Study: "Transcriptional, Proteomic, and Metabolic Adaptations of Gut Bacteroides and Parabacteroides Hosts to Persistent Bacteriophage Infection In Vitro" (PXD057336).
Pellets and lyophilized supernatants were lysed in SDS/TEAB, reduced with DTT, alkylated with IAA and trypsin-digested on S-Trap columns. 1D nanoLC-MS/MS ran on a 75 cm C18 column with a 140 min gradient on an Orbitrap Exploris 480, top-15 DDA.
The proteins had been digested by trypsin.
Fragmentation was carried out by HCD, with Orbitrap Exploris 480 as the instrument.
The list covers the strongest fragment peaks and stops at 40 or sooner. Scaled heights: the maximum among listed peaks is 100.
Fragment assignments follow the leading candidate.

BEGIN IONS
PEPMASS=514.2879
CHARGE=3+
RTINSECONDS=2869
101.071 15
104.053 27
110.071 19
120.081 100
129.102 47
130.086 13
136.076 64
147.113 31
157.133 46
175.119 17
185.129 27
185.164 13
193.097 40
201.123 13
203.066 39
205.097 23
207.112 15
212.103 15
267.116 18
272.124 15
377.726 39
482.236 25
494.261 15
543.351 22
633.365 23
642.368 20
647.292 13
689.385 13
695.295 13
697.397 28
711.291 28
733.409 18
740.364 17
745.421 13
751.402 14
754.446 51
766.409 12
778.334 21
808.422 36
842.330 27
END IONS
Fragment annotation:
y1 147.113
y7 689.385
y12^2+ 633.365
y14^2+ 697.397
b2 205.097
y1-18 129.102
y1-17 130.086
y2-17 201.123
int DGV 272.124
immonium H 110.071
immonium F 120.081
Match: FGAPHITKDGVTVAK - fairly confident, 90%
Modified residues: none
Molecular formula: C70H113N19O20
Monoisotopic mass: 1539.8409 Da
Precursor mass error: +0.6 ppm
Neutral mass: 1539.842 Da